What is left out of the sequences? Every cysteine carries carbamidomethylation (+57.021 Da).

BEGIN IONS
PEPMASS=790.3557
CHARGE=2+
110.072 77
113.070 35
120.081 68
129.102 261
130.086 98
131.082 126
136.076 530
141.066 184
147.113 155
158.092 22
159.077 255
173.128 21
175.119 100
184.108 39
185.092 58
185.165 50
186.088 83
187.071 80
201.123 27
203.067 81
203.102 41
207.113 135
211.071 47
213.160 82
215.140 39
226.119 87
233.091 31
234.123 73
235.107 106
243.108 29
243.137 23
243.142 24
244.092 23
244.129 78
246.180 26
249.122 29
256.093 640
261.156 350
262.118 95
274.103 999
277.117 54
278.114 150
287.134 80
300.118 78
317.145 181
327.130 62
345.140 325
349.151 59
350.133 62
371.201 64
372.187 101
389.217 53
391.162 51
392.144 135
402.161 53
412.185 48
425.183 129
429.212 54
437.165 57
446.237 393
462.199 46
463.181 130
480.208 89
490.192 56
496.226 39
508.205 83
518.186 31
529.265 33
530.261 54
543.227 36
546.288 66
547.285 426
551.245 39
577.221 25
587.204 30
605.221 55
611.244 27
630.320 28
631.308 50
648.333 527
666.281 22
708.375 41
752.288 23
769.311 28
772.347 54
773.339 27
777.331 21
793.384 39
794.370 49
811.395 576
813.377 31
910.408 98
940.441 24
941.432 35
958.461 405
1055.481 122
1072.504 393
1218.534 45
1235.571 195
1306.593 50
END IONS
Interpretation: ASDAYNFYTTGQNK (0.99)
Molecular formula: C69H98N18O25 | Theoretical neutral mass: 1578.6951 Da | Explained intensity: 83% | Cleavages seen: 12 of 13 | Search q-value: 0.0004
Peak identities: b3 (274.103); b3-H2O (256.093); y7 (811.395); immonium Y (136.076); y6 (648.333); y5 (547.285); y8 (958.461); y4 (446.237); y9 (1072.504); y2 (261.156); b4 (345.140); y1-H2O (129.102); b2 (159.077); y10 (1235.571); b2-H2O (141.066); a4 (317.145); y1 (147.113); internal-YN (278.114); internal-AY-CO (207.113); internal-YNF (425.183); a2 (131.082); y9-NH3 (1055.481); internal-AY (235.107); y3-NH3 (372.187); y1-NH3 (130.086); internal-NF (262.118); a5 (480.208); b5 (508.205); internal-GQ (186.088); internal-SD (203.067); internal-DA (187.071); internal-TGQ (287.134); y2-NH3 (244.129); internal-NF-CO (234.123); immonium F (120.081); y3-H2O (371.201); internal-DAY (350.133); b4-H2O (327.130); internal-AYN (349.151); internal-TT-H2O (185.092); internal-SDAY (437.165); b5-H2O (490.192); b6-NH3 (605.221); y4-NH3 (429.212); y5-NH3 (530.261); y3 (389.217); y11 (1306.593); y6-NH3 (631.308); y7-NH3 (794.370); internal-FYT (412.185); y10-NH3 (1218.534); internal-TT (203.102); y7-H2O (793.384); y8-NH3 (941.432); internal-QN (243.108); y6-H2O (630.320); b7 (769.311); b7-NH3 (752.288); internal-GQ-CO (158.092)

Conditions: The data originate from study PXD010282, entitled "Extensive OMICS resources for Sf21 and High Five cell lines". Species in the dataset: Spodoptera frugiperda and Trichoplusia ni. Sample conditions: strain: Sf21; material: cells; extract: tryptic peptides, high pH reversed-phase prefractionated; method: MaxQuant Andromeda peak list, HCD FTMS. Protease for the digest: trypsin. These are deconvoluted peaks, so an ion of higher charge, the precursor included, can appear at its 1+ m/z.